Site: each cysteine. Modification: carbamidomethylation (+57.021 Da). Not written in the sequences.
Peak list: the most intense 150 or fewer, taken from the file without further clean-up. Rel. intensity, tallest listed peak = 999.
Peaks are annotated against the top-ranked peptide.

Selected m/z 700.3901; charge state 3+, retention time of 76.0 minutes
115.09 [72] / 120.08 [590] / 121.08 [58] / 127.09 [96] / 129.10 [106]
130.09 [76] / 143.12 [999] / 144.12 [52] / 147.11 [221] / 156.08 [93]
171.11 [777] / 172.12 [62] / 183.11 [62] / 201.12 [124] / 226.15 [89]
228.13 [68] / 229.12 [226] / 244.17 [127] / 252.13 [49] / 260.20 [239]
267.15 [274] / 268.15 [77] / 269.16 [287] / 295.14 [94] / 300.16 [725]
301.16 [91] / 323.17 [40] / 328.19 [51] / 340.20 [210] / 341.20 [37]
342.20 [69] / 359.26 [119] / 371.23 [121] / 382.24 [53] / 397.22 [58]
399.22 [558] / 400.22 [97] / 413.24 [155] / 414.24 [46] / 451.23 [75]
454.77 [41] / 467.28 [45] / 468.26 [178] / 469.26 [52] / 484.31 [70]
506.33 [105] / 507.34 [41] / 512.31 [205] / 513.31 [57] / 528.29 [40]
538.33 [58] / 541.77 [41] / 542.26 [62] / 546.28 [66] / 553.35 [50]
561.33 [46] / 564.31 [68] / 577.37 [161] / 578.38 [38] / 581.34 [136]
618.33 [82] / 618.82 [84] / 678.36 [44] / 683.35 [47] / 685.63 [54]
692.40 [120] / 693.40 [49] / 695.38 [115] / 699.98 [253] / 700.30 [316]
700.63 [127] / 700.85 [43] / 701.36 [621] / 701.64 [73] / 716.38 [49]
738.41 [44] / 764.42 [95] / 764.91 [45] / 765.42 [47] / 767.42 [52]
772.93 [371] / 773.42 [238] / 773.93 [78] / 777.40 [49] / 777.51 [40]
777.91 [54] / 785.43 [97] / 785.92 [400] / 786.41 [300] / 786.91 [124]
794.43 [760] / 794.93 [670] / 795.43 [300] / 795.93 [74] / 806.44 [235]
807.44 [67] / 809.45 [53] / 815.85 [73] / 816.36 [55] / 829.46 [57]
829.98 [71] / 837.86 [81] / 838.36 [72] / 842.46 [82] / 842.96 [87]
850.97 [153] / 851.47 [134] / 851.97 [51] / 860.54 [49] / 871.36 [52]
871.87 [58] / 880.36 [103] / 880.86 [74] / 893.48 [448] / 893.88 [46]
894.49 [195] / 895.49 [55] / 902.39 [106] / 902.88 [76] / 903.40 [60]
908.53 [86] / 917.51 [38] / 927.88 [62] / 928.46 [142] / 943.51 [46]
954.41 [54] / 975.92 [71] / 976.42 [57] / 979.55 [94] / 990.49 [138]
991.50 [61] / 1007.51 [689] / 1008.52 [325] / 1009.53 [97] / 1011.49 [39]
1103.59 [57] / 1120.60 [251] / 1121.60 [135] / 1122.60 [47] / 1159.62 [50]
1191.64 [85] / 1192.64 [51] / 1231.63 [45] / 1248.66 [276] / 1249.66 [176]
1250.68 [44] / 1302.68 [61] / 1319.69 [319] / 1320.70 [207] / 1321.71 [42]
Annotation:
y1 147.11
y2 260.20
y3 359.26
y4 506.33
y5 577.37
y6 692.40
y7 806.44
y8 893.48
y9 1007.51
y10 1120.60
y11 1191.64
y12 1248.66
y13 1319.69
y15++ 794.43
y16++ 850.97
b2 171.11
b3 300.16
b4 399.22
b5 512.31
b9 908.53
b9++ 454.77
b10 979.55
y1-H2O 129.10
y1-NH3 130.09
y9-NH3 990.49
y12-NH3 1231.63
y13-NH3 1302.68
y15-H2O++ 785.43
y15-NH3++ 785.92
y16-NH3++ 842.46
b14-H2O++ 695.38
a2 143.12
a4 371.23
a5 484.31
internal VE-CO 201.12
internal LN 228.13
internal VE 229.12
internal PK(+43.01) 269.16
internal VEV 328.19
internal PK(+43.01)A 340.20
internal EVL 342.20
internal LPK(+43.01) 382.24
internal PK(+43.01)AG 397.22
internal PK(+43.01)AGA 468.26
internal PK(+43.01)AGAL 581.34
immonium F 120.08
immonium F M+1 121.08
a2 M+1 144.12
b2 M+1 172.12
b3 M+1 301.16
internal PK(+43.01)A M+1 341.20
b4 M+1 400.22
internal PK(+43.01)AGA M+1 469.26
y4 M+1 507.34
b5 M+1 513.31
y15-NH3++ M+1 786.41
y15-NH3++ M+2 786.91
y15++ M+1 794.93
y15++ M+2 795.43
y15++ M+3 795.93
y7 M+1 807.44
y16-NH3++ M+1 842.96
y16++ M+1 851.47
y16++ M+2 851.97
y8 M+1 894.49
y8 M+2 895.49
y9-NH3 M+1 991.50
y9 M+1 1008.52
y9 M+2 1009.53
y10 M+1 1121.60
y10 M+2 1122.60
y12 M+1 1249.66
y12 M+2 1250.68
y13 M+1 1320.70
y13 M+2 1321.71
First choice: AVEVLPK(+43.01)AGALNSNDAFVLK
Posterior probability: 90%
Modified residues: carbamylation on K7
Formula: C94H155N25O29
Precursor error: +3.0 ppm
Intensity explained: 69%
Protein match: Gelsolin (GSN, P06396)
Location: 578-597
Species: Homo sapiens

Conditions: Species sampled: Homo sapiens. Sample conditions: material: colon biopsy tissue; clinical group: severe ulcerative colitis; treatment: none (no infliximab history). For digestion, trypsin was used. Run on Orbitrap Exploris 480, fragmented with HCD.